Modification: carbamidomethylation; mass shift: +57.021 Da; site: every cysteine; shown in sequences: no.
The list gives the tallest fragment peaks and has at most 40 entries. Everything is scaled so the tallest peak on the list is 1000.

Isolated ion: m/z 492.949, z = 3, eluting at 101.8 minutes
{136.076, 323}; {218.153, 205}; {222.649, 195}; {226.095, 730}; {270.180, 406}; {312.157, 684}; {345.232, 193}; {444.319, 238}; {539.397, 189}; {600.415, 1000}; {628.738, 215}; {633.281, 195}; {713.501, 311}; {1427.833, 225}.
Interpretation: YASPVDMLGVLLAK
How sure: 0.90
Lower-ranked matches: none
Chemical formula: C68H113N15O19S | Calculated monoisotopic mass: 1475.8058 Da | Matched intensity: 54% | Cleavages seen: 4 of 13 | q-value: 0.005 | Source protein: Nebulin isoform X1 (NEB, A0ABM5F1Q5) | Order not fixed by the main ion series: Y1-M7, G9-V10, A13-K14
Identified fragments: y6 at 600.415 | int(PVD) at 312.157 | immonium Y at 136.076 | y7 at 713.501 | y4 at 444.319 | y2 at 218.153

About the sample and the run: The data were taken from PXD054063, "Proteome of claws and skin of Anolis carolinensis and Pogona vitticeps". Species in the dataset: Anolis carolinensis and Pogona vitticeps. Sample conditions: material: back skin. For digestion, trypsin was used. The instrument in this experiment was Orbitrap Exploris 480; ions were fragmented by HCD.